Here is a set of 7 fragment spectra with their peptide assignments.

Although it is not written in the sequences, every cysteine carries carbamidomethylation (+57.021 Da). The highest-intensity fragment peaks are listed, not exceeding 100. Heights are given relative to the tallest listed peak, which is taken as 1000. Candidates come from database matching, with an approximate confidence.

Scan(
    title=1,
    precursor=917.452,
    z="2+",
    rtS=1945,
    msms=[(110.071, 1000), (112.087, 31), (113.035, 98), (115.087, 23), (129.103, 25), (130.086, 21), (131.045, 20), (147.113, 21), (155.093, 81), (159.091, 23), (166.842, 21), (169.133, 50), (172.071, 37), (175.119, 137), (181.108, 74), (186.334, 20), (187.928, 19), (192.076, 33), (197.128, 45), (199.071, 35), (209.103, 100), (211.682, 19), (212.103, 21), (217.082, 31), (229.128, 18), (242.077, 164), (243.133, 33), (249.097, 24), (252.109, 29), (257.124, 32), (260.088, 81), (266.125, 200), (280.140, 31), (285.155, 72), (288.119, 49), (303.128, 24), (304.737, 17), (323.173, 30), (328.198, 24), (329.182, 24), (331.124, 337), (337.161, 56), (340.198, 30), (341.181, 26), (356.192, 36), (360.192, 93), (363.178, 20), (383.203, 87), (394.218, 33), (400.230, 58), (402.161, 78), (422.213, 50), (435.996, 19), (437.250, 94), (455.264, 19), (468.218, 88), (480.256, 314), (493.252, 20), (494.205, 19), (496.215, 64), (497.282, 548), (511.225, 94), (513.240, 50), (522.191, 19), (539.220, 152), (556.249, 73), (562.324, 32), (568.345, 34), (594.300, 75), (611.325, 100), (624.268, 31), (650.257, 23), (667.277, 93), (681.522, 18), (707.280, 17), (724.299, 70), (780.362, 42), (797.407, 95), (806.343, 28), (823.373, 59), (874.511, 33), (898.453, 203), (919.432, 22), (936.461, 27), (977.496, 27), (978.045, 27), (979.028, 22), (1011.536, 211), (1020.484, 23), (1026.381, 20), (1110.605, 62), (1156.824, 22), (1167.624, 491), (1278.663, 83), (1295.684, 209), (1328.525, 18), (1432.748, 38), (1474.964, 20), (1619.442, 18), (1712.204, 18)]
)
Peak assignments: 175.119 y1 +R, 400.230 y3 +PQ, 497.282 y4 +P, 611.325 y5 +N, 797.407 y6 +W, 898.453 y7 +T, 1011.536 y8 +I, 1110.605 y9 +V, 1167.624 y10 +G, 1295.684 y11 +Q, 1432.748 y12 +H, 131.045 b1 +(carb)-S, 260.088 b2 +E, 331.124 b3 +A, 402.161 b4 +A, 539.220 b5 +H, 667.277 b6 +Q, 724.299 b7 +G, 823.373 b8 +V, 936.461 b9 +I, 383.203 y3-NH3, 480.256 y4-NH3, 594.300 y5-NH3, 1278.663 y11-NH3, 242.077 b2-H2O, 650.257 b6-NH3, 707.280 b7-NH3, 806.343 b8-NH3, 919.432 b9-NH3, 303.128 a3, 511.225 a5, 181.108 internal-AH-CO, 209.103 internal-AH, 212.103 internal-NP, 266.125 internal-HQ, 280.140 internal-AAH, 285.155 internal-QGV, 323.173 internal-PPQ, 337.161 internal-AHQ, 422.213 internal-HQGV, 110.071 imm. H, 112.087 imm. R-NH3, 159.091 imm. W
Candidates:
* (carb)-SEAAHQGVITWNPPQR	99%
Elemental formula: C79H120N26O25
Backbone bonds with an ion: 14 of 15
Taxon: Homo sapiens
Neutral mass: 1832.889 Da
Stretches of unproven order: P14-Q15

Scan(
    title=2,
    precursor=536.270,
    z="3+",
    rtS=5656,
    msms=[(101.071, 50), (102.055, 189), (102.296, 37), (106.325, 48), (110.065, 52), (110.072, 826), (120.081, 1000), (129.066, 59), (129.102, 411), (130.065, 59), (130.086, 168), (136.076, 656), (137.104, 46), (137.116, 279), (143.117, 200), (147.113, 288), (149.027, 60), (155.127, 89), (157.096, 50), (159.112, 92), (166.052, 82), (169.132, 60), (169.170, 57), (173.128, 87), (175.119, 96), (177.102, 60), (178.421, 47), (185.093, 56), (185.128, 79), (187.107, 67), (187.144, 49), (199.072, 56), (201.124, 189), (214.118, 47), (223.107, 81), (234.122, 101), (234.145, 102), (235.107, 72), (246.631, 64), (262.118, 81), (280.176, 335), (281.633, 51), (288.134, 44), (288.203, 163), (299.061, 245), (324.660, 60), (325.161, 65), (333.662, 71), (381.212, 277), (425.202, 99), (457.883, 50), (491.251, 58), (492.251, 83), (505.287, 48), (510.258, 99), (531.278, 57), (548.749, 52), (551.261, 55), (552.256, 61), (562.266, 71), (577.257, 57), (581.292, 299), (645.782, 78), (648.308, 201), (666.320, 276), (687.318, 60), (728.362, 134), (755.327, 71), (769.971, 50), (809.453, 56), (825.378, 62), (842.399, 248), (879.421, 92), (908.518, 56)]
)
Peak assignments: 147.113 y1 +K, 234.145 y2 +S, 381.212 y3 +F, 510.258 y4 +E, 581.292 y5 +A, 728.362 y6 +F, 842.399 y7 +N, 129.102 y1-H2O, 130.086 y1-NH3, 492.251 y4-H2O, 825.378 y7-NH3, 325.161 b6-NH3++, 102.055 imm. E, 120.081 imm. F
Candidates:
* KN(deam)PEVPVNFAEFSK	85%
* KNPEVPVNFAEFSK isolated at M+1	5%
The 1 Da shift has two readings: isotope or deamidation.
Elemental formula: C74H111N17O23
Backbone bonds with an ion: 7 of 13
Taxon: Homo sapiens
Neutral mass: 1605.788 Da
Stretches of unproven order: K1-V7

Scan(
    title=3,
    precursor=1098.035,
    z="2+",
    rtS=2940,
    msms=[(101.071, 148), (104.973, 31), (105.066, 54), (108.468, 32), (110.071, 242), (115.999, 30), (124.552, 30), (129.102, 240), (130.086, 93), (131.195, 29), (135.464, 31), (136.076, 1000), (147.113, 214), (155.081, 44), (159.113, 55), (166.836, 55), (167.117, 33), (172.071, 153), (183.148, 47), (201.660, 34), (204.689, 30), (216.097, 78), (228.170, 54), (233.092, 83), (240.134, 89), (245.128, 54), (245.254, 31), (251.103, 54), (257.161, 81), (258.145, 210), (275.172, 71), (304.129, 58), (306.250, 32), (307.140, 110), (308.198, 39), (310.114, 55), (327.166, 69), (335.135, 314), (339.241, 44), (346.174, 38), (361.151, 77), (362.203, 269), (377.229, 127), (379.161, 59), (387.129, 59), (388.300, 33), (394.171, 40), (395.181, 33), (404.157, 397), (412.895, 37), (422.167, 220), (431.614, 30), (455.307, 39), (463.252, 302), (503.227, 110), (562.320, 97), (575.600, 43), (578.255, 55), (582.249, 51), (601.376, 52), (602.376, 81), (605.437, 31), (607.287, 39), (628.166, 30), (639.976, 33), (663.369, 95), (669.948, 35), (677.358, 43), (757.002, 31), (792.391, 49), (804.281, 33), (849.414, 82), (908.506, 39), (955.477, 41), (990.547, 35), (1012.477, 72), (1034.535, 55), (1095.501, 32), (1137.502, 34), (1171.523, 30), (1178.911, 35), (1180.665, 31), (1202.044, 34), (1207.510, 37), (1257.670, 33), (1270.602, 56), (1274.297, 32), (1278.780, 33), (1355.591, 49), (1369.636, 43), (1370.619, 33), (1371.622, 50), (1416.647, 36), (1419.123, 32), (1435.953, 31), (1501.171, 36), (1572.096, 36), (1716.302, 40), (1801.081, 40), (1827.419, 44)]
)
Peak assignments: 147.113 y1 +K, 275.172 y2 +Q, 362.203 y3 +S, 463.252 y4 +T, 562.320 y5 +V, 663.369 y6 +T, 955.477 y8 +EY, 172.071 b2 +(carb)-GA, 335.135 b3 +Y, 422.167 b4 +S, 578.255 b6 +VG, 1012.477 b10, 1369.636 b13 +DLE, 129.102 y1-H2O, 130.086 y1-NH3, 257.161 y2-H2O, 258.145 y2-NH3, 404.157 b4-H2O, 503.227 b5-H2O, 307.140 a3, 394.171 a4, 155.081 internal-GP, 216.097 internal-SQ, 233.092 internal-YS-H2O, 251.103 internal-YS, 101.071 imm. Q, 110.071 imm. H, 136.076 imm. Y
Candidates:
* (carb)-GAYSVGPLHSDLEYTVTSQK	99%
Elemental formula: C96H147N25O34
Backbone bonds with an ion: 13 of 19
Neutral mass: 2194.055 Da
Stretches of unproven order: G1-A2, V5-G6, P7-S10, D11-L12

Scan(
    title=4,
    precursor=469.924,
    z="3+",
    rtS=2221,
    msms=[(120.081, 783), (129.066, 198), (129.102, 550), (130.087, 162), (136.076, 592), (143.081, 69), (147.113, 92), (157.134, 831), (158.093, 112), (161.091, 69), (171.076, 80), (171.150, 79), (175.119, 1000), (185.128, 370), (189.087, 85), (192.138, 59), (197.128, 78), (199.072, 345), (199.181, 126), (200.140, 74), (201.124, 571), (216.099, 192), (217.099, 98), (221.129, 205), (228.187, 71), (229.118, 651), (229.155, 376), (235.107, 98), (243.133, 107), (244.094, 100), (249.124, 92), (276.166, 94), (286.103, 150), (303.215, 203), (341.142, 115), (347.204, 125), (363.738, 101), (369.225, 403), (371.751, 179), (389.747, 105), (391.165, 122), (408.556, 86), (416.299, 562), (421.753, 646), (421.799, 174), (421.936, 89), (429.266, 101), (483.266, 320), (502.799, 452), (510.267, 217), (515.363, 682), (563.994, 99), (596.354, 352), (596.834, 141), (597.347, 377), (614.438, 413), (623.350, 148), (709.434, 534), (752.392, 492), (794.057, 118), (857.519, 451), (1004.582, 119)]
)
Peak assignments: 175.119 y1 +R, 303.215 y2 +K, 416.299 y3 +L, 515.363 y4 +V, 614.438 y5 +V, 371.751 y6++ +Q, 857.519 y7 +N(deam), 429.266 y7++, 1004.582 y8 +F, 502.799 y8++, 596.834 y10++ +ST, 216.099 b2 +TN, 158.093 y1-NH3, 200.140 y3-NH3++, 199.072 b2-NH3, 286.103 b3-NH3, 391.165 internal-FN(deam)Q, 120.081 imm. F
Candidates:
* TNSTFN(deam)QVVLKR	90%
* TNSTFNQ(deam)VVLKR	10%
The doubt is over which residue is modified.
Elemental formula: C61H102N18O20
Backbone bonds with an ion: 9 of 11
Taxon: Homo sapiens
Neutral mass: 1406.750 Da
Stretches of unproven order: T1-N2, S3-T4

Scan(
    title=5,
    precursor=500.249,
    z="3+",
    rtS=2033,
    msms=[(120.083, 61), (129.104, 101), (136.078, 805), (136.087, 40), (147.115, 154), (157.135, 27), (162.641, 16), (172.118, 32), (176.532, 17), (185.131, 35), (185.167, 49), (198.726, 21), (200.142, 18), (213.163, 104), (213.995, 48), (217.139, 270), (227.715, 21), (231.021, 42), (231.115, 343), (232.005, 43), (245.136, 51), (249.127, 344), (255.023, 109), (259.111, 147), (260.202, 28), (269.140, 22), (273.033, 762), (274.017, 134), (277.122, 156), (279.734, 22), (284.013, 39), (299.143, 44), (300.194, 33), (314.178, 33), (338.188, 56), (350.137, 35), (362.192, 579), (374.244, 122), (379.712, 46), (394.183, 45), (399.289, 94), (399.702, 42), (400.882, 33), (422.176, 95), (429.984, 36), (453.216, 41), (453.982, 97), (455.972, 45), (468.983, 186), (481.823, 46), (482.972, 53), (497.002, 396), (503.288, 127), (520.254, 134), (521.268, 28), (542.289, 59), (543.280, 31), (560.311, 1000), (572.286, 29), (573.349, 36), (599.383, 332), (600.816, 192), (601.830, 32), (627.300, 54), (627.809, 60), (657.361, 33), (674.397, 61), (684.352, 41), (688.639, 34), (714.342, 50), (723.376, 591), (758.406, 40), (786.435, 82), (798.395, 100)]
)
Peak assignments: 147.115 y1 +K, 260.202 y2 +I, 374.244 y3 +N, 503.288 y4 +E, 560.311 y5 +G, 723.376 y6 +Y, 362.192 y6++, 129.104 y1-H2O, 543.280 y5-NH3, 350.137 internal-YGE, 120.083 imm. F, 136.078 imm. Y
Candidates:
* (ac)-ETVKEFYGENIK	98%
Elemental formula: C68H103N15O23
Backbone bonds with an ion: 6 of 11
Taxon: Homo sapiens
Neutral mass: 1497.725 Da
Stretches of unproven order: E1-F6

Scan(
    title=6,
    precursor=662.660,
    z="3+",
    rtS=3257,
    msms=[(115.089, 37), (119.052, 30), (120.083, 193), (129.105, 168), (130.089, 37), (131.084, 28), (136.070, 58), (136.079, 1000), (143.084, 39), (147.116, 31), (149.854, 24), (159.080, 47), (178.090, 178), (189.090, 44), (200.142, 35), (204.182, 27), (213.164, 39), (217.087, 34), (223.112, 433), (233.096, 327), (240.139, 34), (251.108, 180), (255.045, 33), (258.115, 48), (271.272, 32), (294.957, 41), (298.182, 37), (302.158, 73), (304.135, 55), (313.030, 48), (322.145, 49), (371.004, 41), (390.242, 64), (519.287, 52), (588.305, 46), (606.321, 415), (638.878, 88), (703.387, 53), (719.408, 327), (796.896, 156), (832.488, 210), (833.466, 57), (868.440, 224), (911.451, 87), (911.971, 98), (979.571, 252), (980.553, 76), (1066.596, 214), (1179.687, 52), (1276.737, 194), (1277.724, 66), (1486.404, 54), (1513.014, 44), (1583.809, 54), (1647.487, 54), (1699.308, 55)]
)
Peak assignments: 147.116 y1 +K, 390.242 y3 +KD, 519.287 y4 +E, 606.321 y5 +S, 719.408 y6 +I, 832.488 y7 +L, 979.571 y8 +F, 1066.596 y9 +S, 1179.687 y10 +L, 1276.737 y11 +P, 638.878 y11++, 129.105 y1-H2O, 130.089 y1-NH3, 588.305 y5-H2O, 178.090 a1, 258.115 internal-AAD, 298.182 internal-PLS, 120.083 imm. F, 136.079 imm. Y
Candidates:
* (ac)-YSAADCPLSFLISEKDK	99%
Elemental formula: C88H136N20O30S
Backbone bonds with an ion: 10 of 16
Taxon: Homo sapiens
Neutral mass: 1984.958 Da
Stretches of unproven order: Y1-C6, K15-D16

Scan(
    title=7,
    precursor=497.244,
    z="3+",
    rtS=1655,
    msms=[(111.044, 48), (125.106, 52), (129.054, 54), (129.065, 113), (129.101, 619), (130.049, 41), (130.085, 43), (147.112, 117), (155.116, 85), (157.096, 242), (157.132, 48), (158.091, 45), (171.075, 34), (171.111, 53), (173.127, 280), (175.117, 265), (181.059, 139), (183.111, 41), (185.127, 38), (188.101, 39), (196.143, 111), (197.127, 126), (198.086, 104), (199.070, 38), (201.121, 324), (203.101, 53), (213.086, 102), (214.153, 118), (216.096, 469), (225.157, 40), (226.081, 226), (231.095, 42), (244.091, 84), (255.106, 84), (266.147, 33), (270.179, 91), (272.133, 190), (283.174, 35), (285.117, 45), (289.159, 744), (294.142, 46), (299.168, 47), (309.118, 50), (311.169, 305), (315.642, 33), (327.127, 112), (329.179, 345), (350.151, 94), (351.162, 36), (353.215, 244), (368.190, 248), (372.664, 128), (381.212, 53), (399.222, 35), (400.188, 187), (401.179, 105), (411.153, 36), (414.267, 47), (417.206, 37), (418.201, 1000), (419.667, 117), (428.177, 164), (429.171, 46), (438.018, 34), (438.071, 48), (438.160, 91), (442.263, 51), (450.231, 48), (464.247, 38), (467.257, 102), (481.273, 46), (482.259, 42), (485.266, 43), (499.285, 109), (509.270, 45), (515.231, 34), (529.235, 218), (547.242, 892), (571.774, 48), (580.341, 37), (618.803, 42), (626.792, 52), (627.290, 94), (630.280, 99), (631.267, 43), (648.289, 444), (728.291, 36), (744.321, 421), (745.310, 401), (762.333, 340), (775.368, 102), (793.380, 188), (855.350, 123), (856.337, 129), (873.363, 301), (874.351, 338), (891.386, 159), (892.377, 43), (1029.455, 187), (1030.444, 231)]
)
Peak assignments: 175.117 y1 +R, 289.159 y2 +N, 418.201 y3 +E, 547.242 y4 +E, 648.289 y5 +T, 762.333 y6 +N, 201.121 b2 +LS, 329.179 b3 +Q, 442.263 b4 +I, 499.285 b5 +G, 158.091 y1-NH3, 272.133 y2-NH3, 400.188 y3-H2O, 401.179 y3-NH3, 529.235 y4-H2O, 630.280 y5-H2O, 631.267 y5-NH3, 315.642 y5-H2O++, 744.321 y6-H2O, 745.310 y6-NH3, 372.664 y6-H2O++, 873.363 y7-H2O, 874.351 y7-NH3, 1029.455 y9-H2O, 1030.444 y9-NH3, 515.231 y9-H2O++, 571.774 y10-H2O++, 183.111 b2-H2O, 311.169 b3-H2O, 481.273 b5-H2O, 482.259 b5-NH3, 580.341 b6-H2O, 173.127 a2, 414.267 a4, 129.101 internal-GV-CO, 157.096 internal-GV, 171.111 internal-IG, 188.101 internal-SQ-CO, 198.086 internal-SQ-H2O, 203.101 internal-TE-CO, 213.086 internal-TE-H2O, 216.096 internal-SQ, 226.081 internal-EN-H2O, 231.095 internal-TE, 244.091 internal-EN, 270.179 internal-IGV, 299.168 internal-QIG, 399.222 internal-IGVE
Candidates:
* LSQIGVENTEENR isolated at M+1	90%
Elemental formula: C60H101N19O25
Backbone bonds with an ion: 10 of 12
Taxon: Homo sapiens
Neutral mass: 1488.710 Da (M+1 peak)
Stretches of unproven order: L1-S2, V6-E7

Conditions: Origin (species): Homo sapiens. Protein digestion was performed with trypsin. How were the ions fragmented? By HCD.